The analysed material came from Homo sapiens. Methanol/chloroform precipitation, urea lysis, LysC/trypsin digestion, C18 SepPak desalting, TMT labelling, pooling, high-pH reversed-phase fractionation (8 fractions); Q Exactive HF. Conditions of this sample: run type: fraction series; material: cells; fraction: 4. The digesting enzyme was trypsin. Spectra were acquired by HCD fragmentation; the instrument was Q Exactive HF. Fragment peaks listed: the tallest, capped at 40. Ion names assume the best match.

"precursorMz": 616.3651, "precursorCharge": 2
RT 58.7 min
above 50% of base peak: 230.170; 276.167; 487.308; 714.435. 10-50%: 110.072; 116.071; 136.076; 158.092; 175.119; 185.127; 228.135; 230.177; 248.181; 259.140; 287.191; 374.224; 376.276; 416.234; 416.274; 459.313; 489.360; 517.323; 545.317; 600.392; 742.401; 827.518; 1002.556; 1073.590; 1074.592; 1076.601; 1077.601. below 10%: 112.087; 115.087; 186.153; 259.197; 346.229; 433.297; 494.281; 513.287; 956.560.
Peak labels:
m/z 175.119: y1+
m/z 276.167: y2+
m/z 287.191: b1+
m/z 374.224: b2+
m/z 487.308: b3+
m/z 600.392: b4+
m/z 714.435: b5+
m/z 827.518: b6+
m/z 956.560: b7+
m/z 158.092: y1-NH3+
m/z 259.140: y2-NH3+
m/z 259.197: a1+
m/z 346.229: a2+
m/z 459.313: a3+
m/z 228.135: int(IN)
m/z 112.087: Imm-R-NH3
m/z 230.170: cleaved tag
Matches: {"[TMT6plex]-GSIINLETR": 0.99}
PTMs: a TMT 6/10/11-plex tag on the N-terminus; Elemental formula: C50[13C]4H95N14[15N]O17; Monoisotopic mass: 1230.7135 Da; Bond coverage: 8 of 8; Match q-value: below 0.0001; From protein: A-kinase anchor protein 9 (AKAP9, Q99996); Species: Homo sapiens; Precursor neutral mass: 1230.716 Da